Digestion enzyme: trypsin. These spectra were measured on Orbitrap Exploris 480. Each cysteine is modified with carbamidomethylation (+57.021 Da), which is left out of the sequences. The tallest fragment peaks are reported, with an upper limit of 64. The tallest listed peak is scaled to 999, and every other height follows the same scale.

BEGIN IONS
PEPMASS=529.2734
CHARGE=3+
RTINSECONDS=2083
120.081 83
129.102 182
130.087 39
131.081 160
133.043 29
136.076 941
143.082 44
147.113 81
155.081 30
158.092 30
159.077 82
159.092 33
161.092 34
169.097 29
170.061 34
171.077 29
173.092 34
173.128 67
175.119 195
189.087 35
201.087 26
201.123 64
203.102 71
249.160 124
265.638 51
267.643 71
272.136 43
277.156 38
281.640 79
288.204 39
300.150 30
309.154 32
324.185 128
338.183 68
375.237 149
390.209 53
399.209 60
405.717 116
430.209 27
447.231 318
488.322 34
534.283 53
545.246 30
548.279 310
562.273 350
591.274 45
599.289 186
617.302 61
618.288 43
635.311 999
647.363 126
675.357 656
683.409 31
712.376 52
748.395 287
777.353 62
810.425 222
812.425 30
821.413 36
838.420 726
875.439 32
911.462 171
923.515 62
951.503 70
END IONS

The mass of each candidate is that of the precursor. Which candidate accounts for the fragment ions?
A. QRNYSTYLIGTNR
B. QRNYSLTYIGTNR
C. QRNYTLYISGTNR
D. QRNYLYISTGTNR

D fits best. Count the b and y ions that match: 6 for A, 6 for B, 8 for C and 14 for D.

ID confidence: confident, 99%
Peak labels:
m/z 635.311: y6
m/z 136.076: Imm-Y
m/z 838.420: b6
m/z 675.357: b5
m/z 562.273: b4
m/z 447.231: y4
m/z 548.279: y5
m/z 748.395: y7
m/z 810.425: a6
m/z 175.119: y1
m/z 911.462: y8
m/z 131.081: internal TG-CO
m/z 647.363: a5
m/z 249.160: internal YL-CO
m/z 159.077: internal TG
m/z 281.640: b4^2
m/z 951.503: b7
m/z 338.183: b5^2
m/z 173.128: internal IS-CO
m/z 201.123: internal IS
m/z 923.515: a7
m/z 617.302: y6-H2O
m/z 399.209: b3
m/z 390.209: y3
m/z 265.638: y5-H2O^2
m/z 618.288: y6-NH3
m/z 272.136: y2-NH3
m/z 277.156: internal YL
m/z 189.087: internal ST
m/z 161.092: internal ST-CO
m/z 309.154: y6-H2O^2
m/z 545.246: b4-NH3
m/z 158.092: y1-NH3
m/z 171.077: internal ST-H2O
m/z 430.209: y4-NH3